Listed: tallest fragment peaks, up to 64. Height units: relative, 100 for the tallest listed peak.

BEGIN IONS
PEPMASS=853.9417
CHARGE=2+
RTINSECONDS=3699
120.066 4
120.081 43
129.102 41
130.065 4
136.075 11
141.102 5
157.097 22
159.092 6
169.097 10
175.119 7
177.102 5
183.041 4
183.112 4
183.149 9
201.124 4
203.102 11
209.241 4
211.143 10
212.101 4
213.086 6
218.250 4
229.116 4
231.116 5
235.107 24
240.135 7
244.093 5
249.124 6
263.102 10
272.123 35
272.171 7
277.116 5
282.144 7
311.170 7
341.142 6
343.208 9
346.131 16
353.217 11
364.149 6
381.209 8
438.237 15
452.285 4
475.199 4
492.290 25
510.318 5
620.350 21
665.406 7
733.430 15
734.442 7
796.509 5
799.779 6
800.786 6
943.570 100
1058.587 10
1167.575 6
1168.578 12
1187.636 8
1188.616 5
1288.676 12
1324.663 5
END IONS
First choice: GVDFTEDPLLQGRLF
Probability correct: 0.99
Next best: none in contention
Modified residues: none
Molecular formula: C78H119N19O24
Calculated monoisotopic mass: 1705.8675 Da
Mass error: +0.8 ppm
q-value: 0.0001
Precursor neutral mass: 1705.869 Da
Stretches of unproven order: G1-V2, P8-L9, G12-F15
Annotated peaks: 943.570 y8, 120.081 F immonium, 129.102 a2, 272.123 b3, 492.290 y4, 235.107 int. DF-CO, 157.097 b2, 620.350 y5, 733.430 y6, 1288.676 y11, 1058.587 y9, 263.102 int. DF, 211.143 int. PL, 183.149 int. PL-CO, 1187.636 y10, 665.406 int. PLLQGR, 249.124 int. FT, 213.086 int. DP, 364.149 int. DFT, 452.285 int. PLLQ

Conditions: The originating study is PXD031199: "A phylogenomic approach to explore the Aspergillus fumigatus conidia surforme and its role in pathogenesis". Experimental condition: material: conidial surface peptides (trypsin shaving); medium: potato dextrose agar. The enzyme used for digestion was trypsin. Mass spectrometer: Q Exactive HF.